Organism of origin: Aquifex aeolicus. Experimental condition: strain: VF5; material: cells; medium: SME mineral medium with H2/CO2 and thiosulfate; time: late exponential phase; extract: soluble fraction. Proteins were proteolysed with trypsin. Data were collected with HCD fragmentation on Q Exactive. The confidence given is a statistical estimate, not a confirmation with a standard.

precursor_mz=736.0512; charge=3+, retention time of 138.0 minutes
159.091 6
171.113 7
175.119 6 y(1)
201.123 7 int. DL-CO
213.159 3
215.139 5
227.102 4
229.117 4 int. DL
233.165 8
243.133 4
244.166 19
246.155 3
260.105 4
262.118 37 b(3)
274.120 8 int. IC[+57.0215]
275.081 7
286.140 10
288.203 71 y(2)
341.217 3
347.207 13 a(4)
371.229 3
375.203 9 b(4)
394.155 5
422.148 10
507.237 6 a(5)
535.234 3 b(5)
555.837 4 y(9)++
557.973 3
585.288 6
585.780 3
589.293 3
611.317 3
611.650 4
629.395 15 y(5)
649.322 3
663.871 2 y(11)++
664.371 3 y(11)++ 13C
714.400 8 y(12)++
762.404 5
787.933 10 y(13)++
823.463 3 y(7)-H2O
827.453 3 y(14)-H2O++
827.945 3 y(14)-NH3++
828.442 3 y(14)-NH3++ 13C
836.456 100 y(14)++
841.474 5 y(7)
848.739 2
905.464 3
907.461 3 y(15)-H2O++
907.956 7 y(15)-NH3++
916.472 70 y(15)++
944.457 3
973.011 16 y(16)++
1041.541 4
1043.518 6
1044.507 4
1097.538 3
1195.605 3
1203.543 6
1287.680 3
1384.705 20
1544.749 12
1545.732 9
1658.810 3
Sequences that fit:
1) GGFIC[+57.0215]PFTTDRLPDLIDLR | firm
Elemental formula: C99H156N26O29S | Share of listed intensity explained: 67% | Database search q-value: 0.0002 | Species: Aquifex aeolicus | Precursor neutral mass: 2205.132 Da